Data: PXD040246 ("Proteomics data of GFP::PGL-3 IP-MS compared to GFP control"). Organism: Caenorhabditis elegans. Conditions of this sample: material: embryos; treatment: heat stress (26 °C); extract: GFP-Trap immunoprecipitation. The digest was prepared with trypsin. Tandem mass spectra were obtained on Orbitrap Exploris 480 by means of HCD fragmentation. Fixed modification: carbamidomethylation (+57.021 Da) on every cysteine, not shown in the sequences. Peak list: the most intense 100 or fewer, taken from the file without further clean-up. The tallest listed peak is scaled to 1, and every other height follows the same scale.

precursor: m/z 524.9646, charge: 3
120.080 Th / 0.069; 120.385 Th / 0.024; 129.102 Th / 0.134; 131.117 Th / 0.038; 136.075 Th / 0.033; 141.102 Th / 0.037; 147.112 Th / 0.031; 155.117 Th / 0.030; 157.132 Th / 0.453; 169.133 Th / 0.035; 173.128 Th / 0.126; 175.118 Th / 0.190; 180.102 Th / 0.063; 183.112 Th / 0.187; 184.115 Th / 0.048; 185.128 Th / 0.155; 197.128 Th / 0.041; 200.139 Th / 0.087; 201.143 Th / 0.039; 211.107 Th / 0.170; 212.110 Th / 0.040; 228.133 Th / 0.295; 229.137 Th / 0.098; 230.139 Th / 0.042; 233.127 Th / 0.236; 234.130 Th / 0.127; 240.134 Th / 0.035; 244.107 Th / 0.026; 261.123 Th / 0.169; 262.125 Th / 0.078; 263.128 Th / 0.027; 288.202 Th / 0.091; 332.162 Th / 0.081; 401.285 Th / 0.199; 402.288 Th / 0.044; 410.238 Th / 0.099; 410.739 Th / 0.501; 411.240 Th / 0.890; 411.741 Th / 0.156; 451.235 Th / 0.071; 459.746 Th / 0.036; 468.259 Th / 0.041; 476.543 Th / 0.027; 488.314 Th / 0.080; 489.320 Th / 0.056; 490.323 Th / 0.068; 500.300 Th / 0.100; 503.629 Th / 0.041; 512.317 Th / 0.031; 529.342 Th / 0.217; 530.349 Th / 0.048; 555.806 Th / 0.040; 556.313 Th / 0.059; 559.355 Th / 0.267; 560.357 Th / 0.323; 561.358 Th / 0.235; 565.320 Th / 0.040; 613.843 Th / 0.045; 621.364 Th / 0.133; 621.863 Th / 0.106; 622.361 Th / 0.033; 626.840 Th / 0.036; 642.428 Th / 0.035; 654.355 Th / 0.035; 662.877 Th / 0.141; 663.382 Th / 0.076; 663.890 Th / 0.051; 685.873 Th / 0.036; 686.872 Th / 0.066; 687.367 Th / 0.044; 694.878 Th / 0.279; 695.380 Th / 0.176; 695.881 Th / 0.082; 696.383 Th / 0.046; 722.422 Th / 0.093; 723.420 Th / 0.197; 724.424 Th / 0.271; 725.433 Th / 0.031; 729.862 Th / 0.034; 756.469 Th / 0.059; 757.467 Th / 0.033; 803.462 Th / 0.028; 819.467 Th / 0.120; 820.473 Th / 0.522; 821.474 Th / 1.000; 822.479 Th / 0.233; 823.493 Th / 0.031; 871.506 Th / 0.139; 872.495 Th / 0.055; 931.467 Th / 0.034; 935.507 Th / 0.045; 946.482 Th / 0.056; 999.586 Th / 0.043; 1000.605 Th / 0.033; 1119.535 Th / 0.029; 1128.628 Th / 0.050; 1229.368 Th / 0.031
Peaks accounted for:
y_1	175.12
y_2	288.20
y_3	401.29
y_4	529.34
y_5	642.43
y_6	756.47
y_7	871.51
y_8	999.59
y_8(2+)	500.30
y_9	1128.63
y_10(2+)	621.36
y_11(2+)	694.88
b_2	185.13
b_3	332.16
y_4-NH3	512.32
y_9-H2O(2+)	555.81
y_9-NH3(2+)	556.31
y_11-CH4SO(2+)	662.88
y_11-H2O(2+)	685.87
a_2	157.13
parent-CH4SO(3+)	503.63
y_3+i	402.29
y_4+i	530.35
y_10(2+)+i	621.86
y_10(2+)+2i	622.36
y_11-CH4SO(2+)+i	663.38
y_11(2+)+i	695.38
y_11(2+)+2i	695.88
y_11(2+)+3i	696.38
y_6+i	757.47
Top candidate: ALM[+15.9949]LEKDNLQILR
Match confidence: 99%
Runners-up: -
PTMs: oxidation on M3 | Elemental formula: C68H121N19O21S | Monoisotopic mass: 1571.8705 Da | Protein's organism: Caenorhabditis elegans | Observed mass: 1571.872 Da | Residues whose order the peaks leave open: A1-L2